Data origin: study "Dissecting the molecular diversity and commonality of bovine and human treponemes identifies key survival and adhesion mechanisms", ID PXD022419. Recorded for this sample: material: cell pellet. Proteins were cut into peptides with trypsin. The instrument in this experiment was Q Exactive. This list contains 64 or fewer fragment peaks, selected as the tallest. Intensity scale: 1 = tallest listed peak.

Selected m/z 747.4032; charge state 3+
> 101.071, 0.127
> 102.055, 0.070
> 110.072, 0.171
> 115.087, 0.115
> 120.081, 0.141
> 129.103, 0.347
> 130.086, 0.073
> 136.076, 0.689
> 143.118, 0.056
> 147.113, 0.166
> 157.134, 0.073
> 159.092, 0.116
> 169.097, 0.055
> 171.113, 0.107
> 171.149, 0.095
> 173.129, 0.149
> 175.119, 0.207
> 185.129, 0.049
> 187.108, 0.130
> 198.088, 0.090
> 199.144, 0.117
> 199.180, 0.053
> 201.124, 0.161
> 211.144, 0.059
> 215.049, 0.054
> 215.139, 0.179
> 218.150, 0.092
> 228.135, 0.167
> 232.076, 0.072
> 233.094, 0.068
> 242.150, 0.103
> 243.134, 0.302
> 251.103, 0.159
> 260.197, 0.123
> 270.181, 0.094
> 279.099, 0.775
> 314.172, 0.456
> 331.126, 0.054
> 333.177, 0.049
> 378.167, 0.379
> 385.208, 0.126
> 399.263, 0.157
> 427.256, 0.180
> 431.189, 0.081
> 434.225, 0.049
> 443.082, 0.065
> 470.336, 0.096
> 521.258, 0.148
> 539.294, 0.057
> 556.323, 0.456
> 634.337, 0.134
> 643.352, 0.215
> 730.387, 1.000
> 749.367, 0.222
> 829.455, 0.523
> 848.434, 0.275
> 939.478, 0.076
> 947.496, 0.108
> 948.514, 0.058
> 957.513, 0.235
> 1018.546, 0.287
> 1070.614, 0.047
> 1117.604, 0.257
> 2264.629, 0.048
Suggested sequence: LEALLNSQDVSLQVSSPGINR (confident, 99%)
Molecular formula: C95H162N28O34 | Monoisotopic mass: 2239.1808 Da | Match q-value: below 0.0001 | Protein match: Ribosome maturation factor RimP (rimP, A0A0B7GYX6) | Residues: 66-86 | Observed mass: 2239.188 Da | Order taken from the database: L1-E2, L5-L12, P17-N20
What each peak is: immonium Q = 101.071 | immonium E = 102.055 | y1 = 175.119 | a2 = 215.139 | b2 = 243.134 | b3 = 314.172 | SQD internal = 331.126 | a4 = 399.263 | b4 = 427.256 | y5-17 = 539.294 | y5 = 556.323 | y6 = 643.352 | y7 = 730.387 | y8 = 829.455 | y9 = 957.513
Probably mixed in: YDVVAVVDLSTDAK [z=2] - y1 = 147.113 | y2 = 218.150 | b2 = 279.099 | y3 = 333.177 | b3 = 378.167 | y4 = 434.225 | y5 = 521.258 | y7 = 749.367 | y8 = 848.434 | y10 = 1018.546